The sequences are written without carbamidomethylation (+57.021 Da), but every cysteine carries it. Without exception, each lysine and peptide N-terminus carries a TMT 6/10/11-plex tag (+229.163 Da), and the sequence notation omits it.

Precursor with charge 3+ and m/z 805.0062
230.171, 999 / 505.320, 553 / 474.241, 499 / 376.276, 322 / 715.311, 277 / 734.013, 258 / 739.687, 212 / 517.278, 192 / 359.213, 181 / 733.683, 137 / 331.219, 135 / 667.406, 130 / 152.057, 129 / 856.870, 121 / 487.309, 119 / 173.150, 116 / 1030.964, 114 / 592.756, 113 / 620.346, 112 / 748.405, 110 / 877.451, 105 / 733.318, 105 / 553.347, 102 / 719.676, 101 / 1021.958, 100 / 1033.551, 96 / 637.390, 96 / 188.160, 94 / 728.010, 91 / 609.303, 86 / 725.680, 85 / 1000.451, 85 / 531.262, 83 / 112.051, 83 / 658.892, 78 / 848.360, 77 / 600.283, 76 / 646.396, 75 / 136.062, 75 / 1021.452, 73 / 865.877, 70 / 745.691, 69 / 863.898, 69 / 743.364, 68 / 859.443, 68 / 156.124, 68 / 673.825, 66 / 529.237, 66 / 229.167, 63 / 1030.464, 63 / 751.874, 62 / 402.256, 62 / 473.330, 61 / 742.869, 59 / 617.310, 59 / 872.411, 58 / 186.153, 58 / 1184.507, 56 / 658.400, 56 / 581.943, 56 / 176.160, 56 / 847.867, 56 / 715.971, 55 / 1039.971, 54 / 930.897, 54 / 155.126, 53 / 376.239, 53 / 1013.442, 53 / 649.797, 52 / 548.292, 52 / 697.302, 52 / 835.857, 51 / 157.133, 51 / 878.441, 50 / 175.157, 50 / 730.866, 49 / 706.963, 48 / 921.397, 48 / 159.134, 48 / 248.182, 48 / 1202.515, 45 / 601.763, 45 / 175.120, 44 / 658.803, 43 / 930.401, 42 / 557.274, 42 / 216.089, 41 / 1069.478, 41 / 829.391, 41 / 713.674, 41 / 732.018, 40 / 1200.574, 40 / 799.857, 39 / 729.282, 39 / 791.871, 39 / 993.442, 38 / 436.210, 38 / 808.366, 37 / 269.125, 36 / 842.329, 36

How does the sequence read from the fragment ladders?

Charge 3+ and m/z 805.0062 put the neutral mass of the precursor at 2411.997 Da.

The y series goes from the C-terminus, and its starting value is water plus a proton (19.018):
y1 376.276: +357.258 = K(+229.16)
y2 505.320: +129.044 = E
y3 620.346: +115.026 = D
y4 748.405: +128.059 = Q
y5 877.451: +129.046 = E
y6 1033.551: +156.100 = R
Between the last y ion and the whole peptide (MH+): 1379.45 = a gap, not read here

b ions, from the N-terminus, starting at a proton (1.007):
b1 359.213: +358.206 = E with the terminal +229.16
b2 474.241: +115.028 = D
b3 531.262: +57.021 = G

Joining the ladders at b 531.262 and y 1033.551: 849.20 = a gap, not read here

Result: EDG<849.20>REQDEK, incomplete where a mass is shown.

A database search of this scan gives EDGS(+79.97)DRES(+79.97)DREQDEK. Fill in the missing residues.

849.20 = S(+79.97)DRES(+79.97)D (calculated 849.194)
The whole peptide comes to 2411.989 Da, against 2411.997 measured.

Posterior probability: 99%
Marked peaks: 230.171 whole tag; 331.219 a1; 359.213 b1; 376.276 y1; 436.210 b6-98^2+; 474.241 b2; 487.309 y2-18; 505.320 y2; 517.278 y6^2+; 529.237 int(DREQ); 531.262 b3; 600.283 b4-98; 609.303 y8-98^2+; 620.346 y3; 673.825 y9-98^2+; 715.311 b5-98; 748.405 y4; 751.874 y10-98^2+; 859.443 y5-18; 877.451 y5; 878.441 y5 M+1; 921.397 y13-98^2+; 1000.451 b7-98; 1033.551 y6